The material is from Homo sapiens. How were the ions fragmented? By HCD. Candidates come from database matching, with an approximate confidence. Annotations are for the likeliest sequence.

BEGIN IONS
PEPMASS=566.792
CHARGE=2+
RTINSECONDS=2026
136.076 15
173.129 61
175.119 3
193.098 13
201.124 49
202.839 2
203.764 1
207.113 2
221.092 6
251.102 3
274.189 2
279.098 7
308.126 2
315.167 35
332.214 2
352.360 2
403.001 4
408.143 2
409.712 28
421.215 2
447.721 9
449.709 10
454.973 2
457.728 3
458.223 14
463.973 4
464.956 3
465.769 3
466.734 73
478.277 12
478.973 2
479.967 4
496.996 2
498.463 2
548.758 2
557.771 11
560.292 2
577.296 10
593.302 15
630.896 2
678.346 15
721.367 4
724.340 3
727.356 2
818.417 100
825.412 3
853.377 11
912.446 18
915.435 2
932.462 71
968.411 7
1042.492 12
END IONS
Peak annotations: 818.417 -> y7; 466.734 -> y8++; 932.462 -> y8; 173.129 -> a2; 201.124 -> b2; 315.167 -> b3; 409.712 -> y7++; 593.302 -> y5; 458.223 -> y8-NH3++; 478.277 -> y4; 721.367 -> y6; 175.119 -> y1; 274.189 -> y2; 915.435 -> y8-NH3
Ranking:
* TVNPQN[Deamidated]GFVR	near certain
PTMs: deamidation on N6; Formula: C49H77N15O16; Monoisotopic mass: 1131.5673 Da; Intensity explained: 70%; Backbone bonds with an ion: 7 of 9